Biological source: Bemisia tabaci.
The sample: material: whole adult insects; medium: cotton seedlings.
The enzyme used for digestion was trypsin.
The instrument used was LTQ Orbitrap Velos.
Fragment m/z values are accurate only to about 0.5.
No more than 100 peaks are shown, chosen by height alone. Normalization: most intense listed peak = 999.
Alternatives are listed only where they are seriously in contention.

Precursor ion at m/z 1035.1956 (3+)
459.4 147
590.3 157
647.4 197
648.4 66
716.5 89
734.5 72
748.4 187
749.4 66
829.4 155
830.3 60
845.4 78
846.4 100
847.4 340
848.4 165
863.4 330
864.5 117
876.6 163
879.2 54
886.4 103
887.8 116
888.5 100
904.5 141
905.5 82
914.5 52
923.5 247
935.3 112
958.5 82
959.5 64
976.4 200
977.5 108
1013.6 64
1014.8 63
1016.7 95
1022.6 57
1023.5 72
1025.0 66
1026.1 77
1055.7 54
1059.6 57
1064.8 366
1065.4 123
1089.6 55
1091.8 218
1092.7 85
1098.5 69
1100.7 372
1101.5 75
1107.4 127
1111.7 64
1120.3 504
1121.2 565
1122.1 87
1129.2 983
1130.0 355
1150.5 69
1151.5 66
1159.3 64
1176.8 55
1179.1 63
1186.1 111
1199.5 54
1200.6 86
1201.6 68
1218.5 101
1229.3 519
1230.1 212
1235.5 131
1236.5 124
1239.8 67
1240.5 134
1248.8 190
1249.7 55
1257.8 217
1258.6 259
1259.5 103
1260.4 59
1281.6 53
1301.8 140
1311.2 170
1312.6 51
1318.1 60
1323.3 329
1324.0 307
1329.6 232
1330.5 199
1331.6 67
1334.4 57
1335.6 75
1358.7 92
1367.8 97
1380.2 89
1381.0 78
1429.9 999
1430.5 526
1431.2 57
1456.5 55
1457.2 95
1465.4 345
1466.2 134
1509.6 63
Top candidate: LSGIIC(+45.99)TIGPASVAPETLVQMIDTGMNVAR
Reliability: firm
Elemental formula: C132H227N35O42S4
Calculated monoisotopic mass: 3102.5586 Da
Precursor error: +2.1 ppm
Assignments: [(459.4, "y4"), (590.3, "y5"), (647.4, "y6"), (648.4, "y6 13C"), (734.5, "b7"), (748.4, "y7"), (749.4, "y7 13C"), (829.4, "b8-H2O or b17^2+"), (845.4, "y8-H2O"), (846.4, "y8-NH3"), (847.4, "b8"), (848.4, "b8 13C"), (863.4, "y8"), (864.5, "y8 13C"), (876.6, "b18-H2O^2+"), (886.4, "b9-H2O"), (904.5, "b9"), (905.5, "b9 13C"), (923.5, "y17^2+"), (935.3, "b19^2+"), (958.5, "y9-H2O"), (976.4, "y9"), (977.5, "y9 13C"), (1016.7, "y19^2+"), (1064.8, "b21^2+"), (1089.6, "y10-H2O"), (1100.7, "y21^2+"), (1107.4, "y10"), (1121.2, "b22^2+"), (1129.2, "y22^2+"), (1218.5, "y11-NH3"), (1229.3, "b24^2+"), (1235.5, "y11"), (1236.5, "y11 13C"), (1248.8, "b25-H2O^2+"), (1257.8, "b25^2+"), (1258.6, "b13"), (1259.5, "b13 13C"), (1301.8, "y25-H2O^2+ or a14"), (1323.3, "b26^2+"), (1329.6, "b14"), (1330.5, "b14 13C"), (1380.2, "b27^2+"), (1429.9, "b28^2+"), (1465.4, "b29^2+")]